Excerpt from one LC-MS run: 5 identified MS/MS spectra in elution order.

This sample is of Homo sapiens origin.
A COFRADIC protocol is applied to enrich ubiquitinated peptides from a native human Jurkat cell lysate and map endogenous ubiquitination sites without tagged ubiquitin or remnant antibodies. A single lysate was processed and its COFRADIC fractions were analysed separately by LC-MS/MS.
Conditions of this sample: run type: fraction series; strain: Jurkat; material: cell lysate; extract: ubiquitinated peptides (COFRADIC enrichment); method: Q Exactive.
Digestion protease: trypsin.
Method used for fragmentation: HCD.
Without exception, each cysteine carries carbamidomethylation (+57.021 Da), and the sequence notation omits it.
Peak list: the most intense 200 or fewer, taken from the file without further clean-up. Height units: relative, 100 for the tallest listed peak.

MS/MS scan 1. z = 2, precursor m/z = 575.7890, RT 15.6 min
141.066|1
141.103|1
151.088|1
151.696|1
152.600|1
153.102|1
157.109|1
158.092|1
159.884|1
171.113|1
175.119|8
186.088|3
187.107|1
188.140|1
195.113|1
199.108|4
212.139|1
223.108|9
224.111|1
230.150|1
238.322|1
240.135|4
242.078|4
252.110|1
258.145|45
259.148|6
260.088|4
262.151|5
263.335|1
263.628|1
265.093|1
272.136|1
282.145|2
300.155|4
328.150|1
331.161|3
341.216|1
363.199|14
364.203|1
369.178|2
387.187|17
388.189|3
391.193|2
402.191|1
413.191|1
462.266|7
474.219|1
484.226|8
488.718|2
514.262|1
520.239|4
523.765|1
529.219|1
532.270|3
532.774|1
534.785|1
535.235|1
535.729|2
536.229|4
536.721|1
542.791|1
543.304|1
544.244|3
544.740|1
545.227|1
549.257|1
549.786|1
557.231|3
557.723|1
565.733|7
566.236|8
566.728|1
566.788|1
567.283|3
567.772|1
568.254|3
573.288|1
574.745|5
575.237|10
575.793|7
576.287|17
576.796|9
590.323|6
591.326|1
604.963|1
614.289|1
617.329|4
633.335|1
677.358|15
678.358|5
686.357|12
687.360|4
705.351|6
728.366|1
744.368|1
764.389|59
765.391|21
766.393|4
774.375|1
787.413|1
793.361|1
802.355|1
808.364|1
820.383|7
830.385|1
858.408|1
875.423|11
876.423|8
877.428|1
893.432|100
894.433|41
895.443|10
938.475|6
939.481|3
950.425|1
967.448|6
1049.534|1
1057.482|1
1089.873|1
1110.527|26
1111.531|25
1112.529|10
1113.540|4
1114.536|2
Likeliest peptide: (ac)-SKESSQVTSR (good, 95%); or SK(ac)ESSQVTSR (speculative, 5%)
Mods: acetylation on the N-terminus | Molecular formula: C45H79N15O20 | Bond coverage: 8 of 9
Explained peaks under the best match: y8 = 893.432, y7 = 764.389, b2 = 258.145, y8 M+1 = 894.433, y7 M+1 = 765.391, b3 = 387.187, y6 = 677.358, y3 = 363.199, y8-H2O = 875.423, y8 M+2 = 895.443, y1 = 175.119, y8-H2O M+1 = 876.423, y4 = 462.266, y5 = 590.323, b2 M+1 = 259.148, y2 = 262.151, y6 M+1 = 678.358, y7 M+2 = 766.393, b2-H2O = 240.135, b3 M+1 = 388.189, b3-H2O = 369.178, y8-H2O M+2 = 877.428, b4 = 474.219, y3 M+1 = 364.203, y1-NH3 = 158.092, a2 = 230.150, parent-H2O 2+ = 566.788, y5 M+1 = 591.326, y1-H2O = 157.109

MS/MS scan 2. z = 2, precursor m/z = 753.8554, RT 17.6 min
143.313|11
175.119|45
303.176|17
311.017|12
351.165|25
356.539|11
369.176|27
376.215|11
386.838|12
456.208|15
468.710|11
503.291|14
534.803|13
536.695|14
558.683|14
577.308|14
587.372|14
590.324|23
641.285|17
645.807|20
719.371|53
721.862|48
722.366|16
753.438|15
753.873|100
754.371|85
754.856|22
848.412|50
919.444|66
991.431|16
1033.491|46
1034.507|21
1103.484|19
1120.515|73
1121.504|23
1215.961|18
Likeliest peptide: (ac)-ESKSNAEESSLQR (firm, 99%)
Mods: acetylation on the N-terminus | Molecular formula: C59H99N19O27 | Bond coverage: 9 of 12
Explained peaks: y10 = 1120.515, y8 = 919.444, y6 = 719.371, y7 = 848.412, y9 = 1033.491, y1 = 175.119, b3-H2O = 369.176, y5 = 590.324, y10-NH3 = 1103.484, y2 = 303.176, b6-H2O = 641.285, b4-H2O = 456.208, y4 = 503.291

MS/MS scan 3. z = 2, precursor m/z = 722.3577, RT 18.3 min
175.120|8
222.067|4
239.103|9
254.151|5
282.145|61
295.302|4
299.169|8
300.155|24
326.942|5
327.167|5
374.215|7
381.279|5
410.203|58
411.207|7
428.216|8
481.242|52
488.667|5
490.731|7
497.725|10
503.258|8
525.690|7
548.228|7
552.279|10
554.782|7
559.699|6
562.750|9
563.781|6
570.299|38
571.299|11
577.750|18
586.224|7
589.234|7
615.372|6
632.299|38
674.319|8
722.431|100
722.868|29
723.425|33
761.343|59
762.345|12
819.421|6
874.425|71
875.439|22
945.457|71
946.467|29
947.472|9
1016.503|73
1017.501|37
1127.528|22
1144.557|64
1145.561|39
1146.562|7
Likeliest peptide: (ac)-EKQAALEEEQAR (firm, 99%)
Mods: acetylation on the N-terminus | Molecular formula: C59H98N18O24 | Bond coverage: 9 of 11
Explained peaks: y9 = 1016.503, y8 = 945.457, y7 = 874.425, y10 = 1144.557, b2-H2O = 282.145, y6 = 761.343, b3-H2O = 410.203, b4-H2O = 481.242, y10 M+1 = 1145.561, y5 = 632.299, y9 M+1 = 1017.501, y8 M+1 = 946.467, b2 = 300.155, y10-NH3 = 1127.528, y6 M+1 = 762.345, b5-H2O = 552.279, y8 M+2 = 947.472, y4 = 503.258, y1 = 175.120, b3 = 428.216, y10 M+2 = 1146.562, b3-H2O M+1 = 411.207, y3 = 374.215, y10-H2O 2+ = 563.781

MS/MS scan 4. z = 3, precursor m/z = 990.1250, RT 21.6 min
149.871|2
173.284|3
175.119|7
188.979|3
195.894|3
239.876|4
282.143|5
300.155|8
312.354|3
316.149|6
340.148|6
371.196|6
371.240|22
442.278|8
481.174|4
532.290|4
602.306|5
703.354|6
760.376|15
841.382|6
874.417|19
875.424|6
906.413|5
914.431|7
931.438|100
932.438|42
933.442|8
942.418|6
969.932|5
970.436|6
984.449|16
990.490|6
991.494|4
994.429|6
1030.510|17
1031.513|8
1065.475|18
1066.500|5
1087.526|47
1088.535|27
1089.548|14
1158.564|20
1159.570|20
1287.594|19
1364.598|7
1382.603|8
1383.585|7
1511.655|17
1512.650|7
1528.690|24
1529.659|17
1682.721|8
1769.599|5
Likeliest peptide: ELDVEEAHAASTEEK(ac)EAGVGNGTCAPVR (firm, 99%)
Mods: acetylation on K15 | Molecular formula: C121H194N36O49S | Bond coverage: 15 of 27
Explained peaks: y9 = 931.438, y11 = 1087.526, y9 M+1 = 932.438, y11 M+1 = 1088.535, y3 = 371.240, y12 = 1158.564, y12 M+1 = 1159.570, y8 = 874.417, y13 = 1287.594, b10 = 1065.475, y10 = 1030.510, b14 = 1511.655, parent-NH3 3+ = 984.449, y7 = 760.376, y11 M+2 = 1089.548, b13 = 1382.603, y10 M+1 = 1031.513, y4 = 442.278, y9 M+2 = 933.442, internal-EK(ac) = 300.155, b14 M+1 = 1512.650, b13-H2O = 1364.598, y1 = 175.119, y8 M+1 = 875.424, b15 2+ = 841.382, b18 2+ M+1 = 970.436, y6 = 703.354, b3-H2O = 340.148, b18 2+ = 969.932, internal-EK(ac)-H2O = 282.143, y5 = 602.306

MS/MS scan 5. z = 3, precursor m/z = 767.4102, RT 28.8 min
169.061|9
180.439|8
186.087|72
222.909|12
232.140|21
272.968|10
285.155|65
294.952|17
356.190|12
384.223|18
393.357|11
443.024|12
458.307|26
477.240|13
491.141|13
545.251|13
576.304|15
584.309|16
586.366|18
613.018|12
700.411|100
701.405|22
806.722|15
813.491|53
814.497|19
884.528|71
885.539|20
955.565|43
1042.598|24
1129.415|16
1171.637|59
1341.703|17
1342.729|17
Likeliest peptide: ANVVAECTLK(carb)ESAAINQILGR (good, 90%)
Mods: carbamylation on K10 | Molecular formula: C96H166N30O33S | Bond coverage: 13 of 20
Explained peaks: y6 = 700.411, b2 = 186.087, y8 = 884.528, b3 = 285.155, y11 = 1171.637, y7 = 813.491, y9 = 955.565, y4 = 458.307, y10 = 1042.598, y2 = 232.140, y8 M+1 = 885.539, y7 M+1 = 814.497, b4 = 384.223, y5 = 586.366, y12 = 1342.729, internal-INQ = 356.190, b2-NH3 = 169.061